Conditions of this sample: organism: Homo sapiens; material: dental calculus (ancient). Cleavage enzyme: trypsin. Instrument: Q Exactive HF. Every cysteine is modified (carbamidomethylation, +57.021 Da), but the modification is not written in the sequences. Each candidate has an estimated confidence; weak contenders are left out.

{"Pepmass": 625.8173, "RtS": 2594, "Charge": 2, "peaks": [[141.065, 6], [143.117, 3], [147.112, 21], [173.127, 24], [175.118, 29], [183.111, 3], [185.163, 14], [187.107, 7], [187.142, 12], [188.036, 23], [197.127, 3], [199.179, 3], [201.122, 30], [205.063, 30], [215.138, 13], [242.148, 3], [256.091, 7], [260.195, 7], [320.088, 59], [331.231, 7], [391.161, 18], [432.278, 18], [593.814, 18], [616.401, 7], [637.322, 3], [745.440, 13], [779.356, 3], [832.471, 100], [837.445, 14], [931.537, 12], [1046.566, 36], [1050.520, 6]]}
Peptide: GM(+15.99)DVSEALTALK 99%
Theoretical neutral mass: 1249.6224 Da; Backbone bonds with an ion: 9 of 11; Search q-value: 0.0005; Observed mass: 1249.620 Da; Order not shown by the fragments: G1-M2, A7-L8
Peaks accounted for: y1 = 147.11, y2 = 260.20, y3 = 331.23, y4 = 432.28, y6 = 616.40, y7 = 745.44, y8 = 832.47, y9 = 931.54, y10 = 1046.57, b2 = 205.06, b3 = 320.09, b2-CH4SO = 141.07, b3-CH4SO = 256.09, precursor-CH4SO(2+) = 593.81, internal VS = 187.11, internal LT-CO = 187.14, internal LT-H2O = 197.13, internal LT = 215.14